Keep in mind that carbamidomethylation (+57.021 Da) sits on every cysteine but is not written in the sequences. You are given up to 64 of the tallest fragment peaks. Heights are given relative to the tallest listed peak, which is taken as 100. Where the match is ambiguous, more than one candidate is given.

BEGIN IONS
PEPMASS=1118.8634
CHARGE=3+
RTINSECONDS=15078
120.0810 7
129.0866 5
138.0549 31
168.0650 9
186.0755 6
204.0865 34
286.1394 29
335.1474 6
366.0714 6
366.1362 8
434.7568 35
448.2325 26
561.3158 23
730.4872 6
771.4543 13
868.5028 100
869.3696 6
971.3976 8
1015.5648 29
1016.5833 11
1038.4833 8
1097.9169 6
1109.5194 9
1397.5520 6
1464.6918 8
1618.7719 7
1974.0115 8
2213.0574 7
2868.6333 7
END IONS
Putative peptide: GEVIPEHEFATGPVCLDDENEFPPIILCR at M+1
Chance of being right: 55%
Alternative assignments: GEVIPEHEFATGPVCLDDEN(deam)EFPPIILCR, 35%
Deamidation and a 13C precursor both add about 1 Da.
From protein: WD repeat domain phosphoinositide-interacting protein 1 (WIPI1, Q5MNZ9)
Precursor neutral mass: 3353.568 Da (M+1 peak)
Matched peaks for the first candidate:
- 120.0810: Imm-F
- 286.1394: b_3
- 335.1474: y_2
- 434.7568: y_7^2
- 448.2325: y_3
- 561.3158: y_4
- 771.4543: y_6
- 868.5028: y_7
- 1015.5648: y_8
- 1038.4833: b_9
- 1109.5194: b_10

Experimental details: The specimen is from Homo sapiens. Sample details: fraction: 06. Protein cleavage by trypsin. Spectra were acquired by HCD fragmentation.